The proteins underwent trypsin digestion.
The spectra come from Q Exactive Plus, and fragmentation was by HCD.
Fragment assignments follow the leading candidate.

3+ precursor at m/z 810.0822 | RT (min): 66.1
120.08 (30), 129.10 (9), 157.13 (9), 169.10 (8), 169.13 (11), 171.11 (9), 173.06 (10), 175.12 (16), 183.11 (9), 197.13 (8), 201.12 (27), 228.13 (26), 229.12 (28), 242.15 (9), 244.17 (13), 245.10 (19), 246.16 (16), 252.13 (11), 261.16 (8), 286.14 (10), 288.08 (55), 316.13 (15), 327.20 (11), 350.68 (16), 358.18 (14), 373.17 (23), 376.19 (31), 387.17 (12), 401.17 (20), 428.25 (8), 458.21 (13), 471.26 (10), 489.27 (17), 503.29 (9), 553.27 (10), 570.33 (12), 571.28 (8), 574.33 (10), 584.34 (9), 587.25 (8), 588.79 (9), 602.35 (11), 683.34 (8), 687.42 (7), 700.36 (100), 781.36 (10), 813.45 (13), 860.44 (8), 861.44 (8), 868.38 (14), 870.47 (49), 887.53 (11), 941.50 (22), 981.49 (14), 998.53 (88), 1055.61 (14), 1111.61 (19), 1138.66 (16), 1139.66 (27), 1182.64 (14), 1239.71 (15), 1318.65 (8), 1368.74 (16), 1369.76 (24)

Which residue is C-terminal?
Residue: arginine (R).

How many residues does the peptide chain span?
It has 23 residues.

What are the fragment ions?
y1 +R (175.12); y2 +A (246.16); y6 (700.36); y6^2 (350.68); y7 +L (813.45); y8 +G (870.47); y9 +A (941.50); y9^2 (471.26); y10 +G (998.53); y11 +I (1111.61); y12 +A (1182.64); b2 +EV (229.12); b3 +F (376.19); b4 +L (489.27); b5 +I (602.35); b7 +EE (860.44); y6-NH3 (683.34); y10-NH3 (981.49); b3-H2O (358.18); b5-H2O (584.34); a2 (201.12); int. PV-CO (169.13); int. IG (171.11); int. PV (197.13); int. AIG (242.15); int. PM(ox) (245.10); int. FL (261.16); int. PM(ox)A (316.13); int. AAAI (327.20); int. PM(ox)AA (387.17); int. PM(ox)AAA (458.21); int. FLIE (503.29); imm(F) (120.08)

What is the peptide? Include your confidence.
EVFLIEEPM(ox)AAAIGAGLPVEEAR
Conf.: confident

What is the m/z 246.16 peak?
The ion y2 accounts for m/z 246.16: the last 2 residues (AR), charge 1+.

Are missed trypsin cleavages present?
No missed sites.

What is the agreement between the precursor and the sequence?
Theoretical m/z = 810.0858, thus error = -4.4 ppm.